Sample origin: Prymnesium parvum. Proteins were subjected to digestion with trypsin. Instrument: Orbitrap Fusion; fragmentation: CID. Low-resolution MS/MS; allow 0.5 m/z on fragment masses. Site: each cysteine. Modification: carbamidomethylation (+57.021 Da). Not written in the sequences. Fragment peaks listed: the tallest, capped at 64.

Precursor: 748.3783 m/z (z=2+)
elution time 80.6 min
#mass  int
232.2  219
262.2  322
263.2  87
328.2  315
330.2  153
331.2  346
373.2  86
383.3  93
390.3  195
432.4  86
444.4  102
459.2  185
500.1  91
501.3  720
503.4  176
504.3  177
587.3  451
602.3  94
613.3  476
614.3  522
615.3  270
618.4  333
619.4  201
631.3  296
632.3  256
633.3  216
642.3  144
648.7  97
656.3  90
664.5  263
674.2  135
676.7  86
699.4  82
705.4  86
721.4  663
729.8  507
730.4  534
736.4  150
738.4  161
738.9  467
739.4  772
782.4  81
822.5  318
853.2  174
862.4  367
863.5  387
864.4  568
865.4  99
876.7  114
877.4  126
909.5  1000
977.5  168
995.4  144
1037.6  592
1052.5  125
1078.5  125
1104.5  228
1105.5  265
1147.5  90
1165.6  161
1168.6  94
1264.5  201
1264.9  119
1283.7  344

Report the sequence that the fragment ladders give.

Neutral mass 1494.742 Da (precursor m/z 748.3783, 2+).

y ions in order from the C-terminus, measured from water plus a proton (19.018):
y2 232.2: +213.2 = maybe G + R, or N + V; order not shown
y3 331.2: +99.0 = V
y4 444.4: +113.2 = L/I
y5 501.3: +56.9 = G
y6 664.5: +163.2 = Y
y7 721.4: +56.9 = G
y8 822.5: +101.1 = T
y9 909.5: +87.0 = S
y10 1037.6: +128.1 = K/Q
y11 1168.6: +131.0 = M
y12 1283.7: +115.1 = D
Last y ion to MH+: 212.0 = maybe D + P, or L/I + V; order not shown

Beginning at a proton (1.007), read the b ions from the N-terminus:
b(n) 328.2: +327.2 = a gap of unknown composition
b(n) 459.2: +131.0 = M
b(n) 587.3: +128.1 = K/Q
b(n) 674.2: +86.9 = S
b(n) 995.4: +321.2 = a gap of unknown composition
b(n) 1052.5: +57.1 = G
b(n) 1165.6: +113.1 = L/I
b(n) 1264.5: +98.9 = V
Interval from the last b ion to the full peptide (MH+ less H2O): 213.2 = maybe G + R, or N + V; order not shown

These singly charged ions give only part of the sequence: [212.0]DM(K/Q)STGYGLV[213.2]. Each L may be isoleucine.

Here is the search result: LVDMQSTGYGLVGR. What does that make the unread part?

212.0 = LV (calculated 212.152)
213.2 = GR (calculated 213.123)
Its calculated mass is 1494.750 Da, and the precursor gives 1494.742.

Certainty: almost certain
Fragment matches:
232.2 y2
328.2 b3
331.2 y3
444.4 y4
459.2 b4
501.3 y5
587.3 b5
642.3 y12++
656.3 b6-H2O
664.5 y6
674.2 b6
721.4 y7
739.4 parent-H2O++
822.5 y8
909.5 y9
977.5 b9-H2O
995.4 b9
1037.6 y10
1052.5 b10
1147.5 b11-H2O
1165.6 b11
1168.6 y11
1264.5 b12
1283.7 y12